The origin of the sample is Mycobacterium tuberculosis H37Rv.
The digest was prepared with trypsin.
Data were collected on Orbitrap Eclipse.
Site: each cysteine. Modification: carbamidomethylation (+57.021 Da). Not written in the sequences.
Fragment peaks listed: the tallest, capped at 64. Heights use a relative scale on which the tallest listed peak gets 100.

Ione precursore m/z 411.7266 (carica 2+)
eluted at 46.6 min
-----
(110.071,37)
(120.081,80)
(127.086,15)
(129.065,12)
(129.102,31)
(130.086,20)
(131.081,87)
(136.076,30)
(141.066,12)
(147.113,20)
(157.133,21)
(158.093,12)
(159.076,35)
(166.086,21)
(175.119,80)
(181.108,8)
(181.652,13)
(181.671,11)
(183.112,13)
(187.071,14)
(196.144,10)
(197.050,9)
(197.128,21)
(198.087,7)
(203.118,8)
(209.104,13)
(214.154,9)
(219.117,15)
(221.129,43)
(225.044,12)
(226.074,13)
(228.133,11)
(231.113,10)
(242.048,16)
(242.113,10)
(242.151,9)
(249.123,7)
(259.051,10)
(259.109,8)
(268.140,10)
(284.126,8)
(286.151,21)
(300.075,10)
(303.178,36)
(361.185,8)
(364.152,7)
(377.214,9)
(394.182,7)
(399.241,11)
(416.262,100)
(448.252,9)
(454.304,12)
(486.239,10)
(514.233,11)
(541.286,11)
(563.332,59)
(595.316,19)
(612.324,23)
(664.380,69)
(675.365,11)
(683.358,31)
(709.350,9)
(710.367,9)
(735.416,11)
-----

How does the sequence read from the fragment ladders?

The neutral mass of the precursor (m/z 411.7266, 2+) is 821.439 Da.

From a start of water plus a proton (19.018), the y ions read from the C-terminal end:
y1 175.119: +156.101 = R
y2 303.178: +128.059 = Q
y3 416.262: +113.084 = L/I
y4 563.332: +147.070 = F
y5 664.380: +101.048 = T
y6 735.416: +71.036 = A
Intact peptide (MH+) less the final y ion: 87.03 = S

So the match is SATFLQR, and its mass works out to 821.440 Da. Caveat: nothing in these steps tells L from I.

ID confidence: 0.99
Annotated peaks:
- y3, 416.262
- a2, 131.081
- y1, 175.119
- imm(F), 120.081
- y5, 664.380
- y4, 563.332
- internal TF-CO, 221.129
- y2, 303.178
- b2, 159.076
- y2-NH3, 286.151
- y1-NH3, 158.093
- b2-H2O, 141.066
- y6, 735.416
- y3-NH3, 399.241
- internal TF-H2O, 231.113
- b3-H2O, 242.113
- internal LQ, 242.151
- internal LQ-CO, 214.154
- internal TF, 249.123